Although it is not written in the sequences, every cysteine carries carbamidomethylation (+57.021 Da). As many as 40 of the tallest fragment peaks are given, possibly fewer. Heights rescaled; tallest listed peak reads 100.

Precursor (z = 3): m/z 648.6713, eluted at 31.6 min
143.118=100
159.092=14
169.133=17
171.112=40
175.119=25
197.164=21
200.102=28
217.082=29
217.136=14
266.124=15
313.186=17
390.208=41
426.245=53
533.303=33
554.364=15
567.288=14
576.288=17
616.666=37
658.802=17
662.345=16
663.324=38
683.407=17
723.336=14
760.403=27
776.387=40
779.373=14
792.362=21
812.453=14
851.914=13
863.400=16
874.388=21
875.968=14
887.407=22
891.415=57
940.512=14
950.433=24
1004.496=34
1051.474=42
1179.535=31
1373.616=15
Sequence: KIAQLEEQLDNETKER (high, 99%)
Chemical formula: C81H138N24O31 | Precursor error: -2.0 ppm | Cleavages seen: 10 of 15 | Organism: Homo sapiens | Observed mass: 1942.992 Da
Explained peaks: y1 at 175.12 | IAQ internal at 313.19 | y4 at 533.30 | b5 at 554.36 | y5 at 662.35 | b6 at 683.41 | y6 at 776.39 | b7 at 812.45 | y14^2 at 851.91 | y7-NH3 at 874.39 | y7 at 891.42 | b8 at 940.51 | y8 at 1004.50 | y11-NH3 at 1373.62

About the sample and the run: The sample was prepared from Homo sapiens. Experimental condition: clinical group: rheumatoid arthritis; material: CD14+ monocytes; treatment: tocilizumab; time: 4 months; method: LC-MS/MS Q Exactive. Spectra were acquired by HCD fragmentation.